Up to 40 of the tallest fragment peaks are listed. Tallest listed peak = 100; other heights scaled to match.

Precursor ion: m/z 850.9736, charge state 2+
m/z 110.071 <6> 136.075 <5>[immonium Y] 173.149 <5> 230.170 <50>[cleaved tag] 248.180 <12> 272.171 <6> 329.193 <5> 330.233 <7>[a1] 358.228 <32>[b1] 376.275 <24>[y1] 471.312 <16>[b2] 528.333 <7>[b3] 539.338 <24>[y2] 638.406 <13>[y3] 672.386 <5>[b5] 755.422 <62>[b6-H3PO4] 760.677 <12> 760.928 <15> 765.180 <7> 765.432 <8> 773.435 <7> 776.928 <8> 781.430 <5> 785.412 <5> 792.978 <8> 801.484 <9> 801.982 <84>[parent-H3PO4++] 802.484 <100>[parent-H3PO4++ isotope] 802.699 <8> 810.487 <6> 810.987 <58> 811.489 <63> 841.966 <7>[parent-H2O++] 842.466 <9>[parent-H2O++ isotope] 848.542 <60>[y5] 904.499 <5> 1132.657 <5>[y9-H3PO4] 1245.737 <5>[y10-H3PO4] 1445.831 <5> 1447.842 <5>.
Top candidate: (tmt)-QIGSGT(ph)PIVYK(tmt), good, 95%
Calculated monoisotopic mass: 1699.9316 Da | Explained intensity: 66% | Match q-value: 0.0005 | Protein match: Lamin A (lmna, B3DKC5) | Protein's organism: Danio rerio | Neutral mass: 1699.933 Da

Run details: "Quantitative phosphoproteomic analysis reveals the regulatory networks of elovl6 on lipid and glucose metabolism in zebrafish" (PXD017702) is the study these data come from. The sample was obtained from Danio rerio. Experimental condition: material: liver; extract: IMAC phosphopeptide enrichment; tmt mix: wild type and elovl6 knockout livers. Enzymatic digestion was performed using trypsin. The instrument was Q Exactive Plus, and the fragmentation method was HCD.